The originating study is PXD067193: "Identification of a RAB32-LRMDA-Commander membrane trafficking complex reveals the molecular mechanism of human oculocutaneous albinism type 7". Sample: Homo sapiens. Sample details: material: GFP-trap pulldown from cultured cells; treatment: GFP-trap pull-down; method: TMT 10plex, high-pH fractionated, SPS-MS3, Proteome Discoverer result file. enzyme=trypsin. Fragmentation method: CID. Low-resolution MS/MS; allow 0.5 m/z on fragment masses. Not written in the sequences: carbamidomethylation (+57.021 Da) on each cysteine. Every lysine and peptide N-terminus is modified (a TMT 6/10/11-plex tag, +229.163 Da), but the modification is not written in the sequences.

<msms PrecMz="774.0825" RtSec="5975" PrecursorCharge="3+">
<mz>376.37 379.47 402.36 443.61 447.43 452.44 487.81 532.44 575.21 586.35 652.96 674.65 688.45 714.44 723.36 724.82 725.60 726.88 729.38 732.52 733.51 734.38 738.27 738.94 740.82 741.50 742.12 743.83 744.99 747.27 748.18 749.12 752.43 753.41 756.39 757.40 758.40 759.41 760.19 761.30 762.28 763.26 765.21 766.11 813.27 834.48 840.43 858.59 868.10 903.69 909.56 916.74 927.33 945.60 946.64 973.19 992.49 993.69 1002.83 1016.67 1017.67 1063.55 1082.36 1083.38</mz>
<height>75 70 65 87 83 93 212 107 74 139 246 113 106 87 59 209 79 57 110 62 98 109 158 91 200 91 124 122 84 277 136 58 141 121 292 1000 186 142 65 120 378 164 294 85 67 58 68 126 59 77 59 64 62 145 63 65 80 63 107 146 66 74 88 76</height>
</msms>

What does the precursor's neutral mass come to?
It comes to 2319.226 Da, via (m/z − 1.00728) × 3.

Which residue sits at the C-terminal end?
Lysine [K].

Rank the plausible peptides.
SPGDFTSAAQLASTPFHK
Match confidence: 99%

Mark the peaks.
376.37,y1
379.47,y4 2+
532.44,b9 2+
586.35,b4
652.96,b11 2+
688.45,b12 2+
733.51,b5
743.83,y12 2+
757.40,y4
758.40,y4 iso1
834.48,b6
858.59,y5
868.10,y14 2+
945.60,y6
946.64,y6 iso1
973.19,b17 2+
992.49,b8
993.69,b8 iso1
1002.83,y17 2+
1016.67,y7
1017.67,y7 iso1
1063.55,b9

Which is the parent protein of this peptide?
Mitotic checkpoint serine/threonine-protein kinase BUB1 (BUB1, O43683), residues 596 to 613.